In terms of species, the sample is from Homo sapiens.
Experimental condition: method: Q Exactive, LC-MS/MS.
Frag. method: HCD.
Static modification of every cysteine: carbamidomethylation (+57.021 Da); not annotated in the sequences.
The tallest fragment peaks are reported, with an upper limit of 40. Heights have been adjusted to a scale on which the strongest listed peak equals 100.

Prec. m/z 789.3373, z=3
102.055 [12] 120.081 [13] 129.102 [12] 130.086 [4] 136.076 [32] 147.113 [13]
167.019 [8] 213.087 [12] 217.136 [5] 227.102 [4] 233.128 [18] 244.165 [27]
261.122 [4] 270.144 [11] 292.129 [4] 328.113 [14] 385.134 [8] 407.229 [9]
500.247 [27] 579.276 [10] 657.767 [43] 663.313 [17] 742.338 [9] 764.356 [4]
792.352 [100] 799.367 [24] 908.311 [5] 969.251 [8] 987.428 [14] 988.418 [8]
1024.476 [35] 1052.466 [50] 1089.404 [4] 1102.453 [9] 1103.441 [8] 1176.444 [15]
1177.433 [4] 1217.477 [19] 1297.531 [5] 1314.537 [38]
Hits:
  RVEDYEPYPDDGMGYGDYPK | 99%
Chemical formula: C105H144N24O37S
Mass error: +2.4 ppm
Explained intensity: 87%
Source protein: NADH dehydrogenase [ubiquinone] 1 beta subcomplex subunit 8, mitochondrial (NDUFB8, O95169)
Observed mass: 2364.990 Da
Residues the ladder does not order: R1-D4, P7-Y8, G12-M13, G16-D17
Fragment assignments: 792.352 = b6, 1052.466 = b8, 657.767 = y12^2, 1314.537 = y12, 1024.476 = a8, 136.076 = imm Y, 244.165 = y2, 500.247 = b4, 799.367 = y7, 1217.477 = y11, 233.128 = internal PY-CO, 663.313 = b5, 987.428 = y9, 328.113 = internal PDD, 120.081 = b2-NH3^2, 147.113 = y1, 129.102 = y1-H2O, 102.055 = imm E, 213.087 = internal PD, 579.276 = y5, 407.229 = y3, 742.338 = y6, 1102.453 = y10, 385.134 = internal PDDG, 261.122 = internal PY, 764.356 = a6, 130.086 = y1-NH3, 227.102 = internal EP